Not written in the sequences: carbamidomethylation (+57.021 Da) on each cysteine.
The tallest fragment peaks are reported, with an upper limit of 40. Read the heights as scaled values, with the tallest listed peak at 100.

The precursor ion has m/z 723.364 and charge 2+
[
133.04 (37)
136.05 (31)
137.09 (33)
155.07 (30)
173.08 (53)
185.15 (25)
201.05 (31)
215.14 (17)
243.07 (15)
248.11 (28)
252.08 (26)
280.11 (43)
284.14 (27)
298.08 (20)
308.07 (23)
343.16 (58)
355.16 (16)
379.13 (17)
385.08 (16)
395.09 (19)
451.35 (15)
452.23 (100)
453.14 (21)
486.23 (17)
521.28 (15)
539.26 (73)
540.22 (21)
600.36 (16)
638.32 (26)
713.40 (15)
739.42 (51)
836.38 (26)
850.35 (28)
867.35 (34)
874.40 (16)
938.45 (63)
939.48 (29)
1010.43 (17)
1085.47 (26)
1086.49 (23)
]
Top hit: LSCFAQTVSPAEK(+8.01)
Chance of being right: 99%
Lower-ranked matches: none
PTMs: a heavy SILAC label on K13 | Monoisotopic mass: 1444.7112 Da | Share of listed intensity explained: 62% | Source protein: Fascin (FSCN1, Q16658) | Position in protein: 119-131 | Taxon: Homo sapiens | Precursor neutral mass: 1444.713 Da | Residues the ladder does not order: L1-S2
Annotation: 452.23 = y4 | 539.26 = y5 | 938.45 = y9 | 343.16 = b3-H2O | 173.08 = a2 | 739.42 = y7 | 867.35 = y8 | 137.09 = y1-H2O | 201.05 = b2 | 155.07 = y1 | 939.48 = y9 M+1 | 850.35 = y8-NH3 | 284.14 = y2 | 638.32 = y6 | 1085.47 = y10 | 453.14 = y4 M+1 | 540.22 = y5 M+1 | 355.16 = y3 | 521.28 = y5-H2O

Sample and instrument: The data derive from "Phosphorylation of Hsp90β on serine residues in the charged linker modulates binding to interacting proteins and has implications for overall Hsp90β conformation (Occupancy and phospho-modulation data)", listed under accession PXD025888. The sample analysed here came from Homo sapiens. Spectra were acquired on Orbitrap Fusion. Fragments were measured at unit resolution, so match them within 0.5 m/z.